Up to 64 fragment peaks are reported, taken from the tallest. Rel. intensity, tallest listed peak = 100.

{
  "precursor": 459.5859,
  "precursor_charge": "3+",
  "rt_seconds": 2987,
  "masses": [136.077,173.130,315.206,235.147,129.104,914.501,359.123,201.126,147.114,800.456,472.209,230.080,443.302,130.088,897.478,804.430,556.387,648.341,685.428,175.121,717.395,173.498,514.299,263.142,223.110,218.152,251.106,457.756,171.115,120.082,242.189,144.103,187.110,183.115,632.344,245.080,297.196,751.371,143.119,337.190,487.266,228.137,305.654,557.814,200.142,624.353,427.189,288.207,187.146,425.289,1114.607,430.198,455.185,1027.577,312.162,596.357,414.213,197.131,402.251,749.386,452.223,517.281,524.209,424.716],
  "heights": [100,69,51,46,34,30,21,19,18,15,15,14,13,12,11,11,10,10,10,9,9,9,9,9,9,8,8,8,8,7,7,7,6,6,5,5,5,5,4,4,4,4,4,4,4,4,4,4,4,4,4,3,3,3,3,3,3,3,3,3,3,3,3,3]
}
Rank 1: VYSLNDELKPAK (confidence 0.99)
Elemental formula: C62H101N15O20 | Backbone bonds with an ion: 10 of 11 | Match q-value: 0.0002 | Order taken from the database: V1-Y2
Ion assignments:
m/z 129.104: y1-H2O
m/z 130.088: y1-NH3
m/z 136.077: Imm-Y
m/z 147.114: y1
m/z 200.142: y2-H2O
m/z 201.126: y2-NH3
m/z 218.152: y2
m/z 223.110: internal YS-CO
m/z 228.137: internal LN
m/z 230.080: internal ND
m/z 235.147: a2
m/z 242.189: internal LK
m/z 245.080: internal DE
m/z 251.106: internal YS
m/z 263.142: b2
m/z 297.196: y3-H2O
m/z 315.206: y3
m/z 359.123: internal NDE
m/z 425.289: y4-H2O
m/z 430.198: internal SLND
m/z 443.302: y4
m/z 457.756: y8++
m/z 472.209: internal LNDE
m/z 514.299: y9++
m/z 556.387: y5
m/z 557.814: y10++
m/z 685.428: y6
m/z 800.456: y7
m/z 897.478: y8-NH3
m/z 914.501: y8

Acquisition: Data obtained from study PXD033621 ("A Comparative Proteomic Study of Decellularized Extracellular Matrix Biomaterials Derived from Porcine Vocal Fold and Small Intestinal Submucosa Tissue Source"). The biological material was derived from Sus scrofa. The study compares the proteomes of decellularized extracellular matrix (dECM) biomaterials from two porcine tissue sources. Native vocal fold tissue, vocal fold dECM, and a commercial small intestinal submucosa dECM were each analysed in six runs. Experimental condition: material: small intestinal submucosa; treatment: decellularized (commercial). Protease for the digest: trypsin. These spectra were measured on Orbitrap Fusion.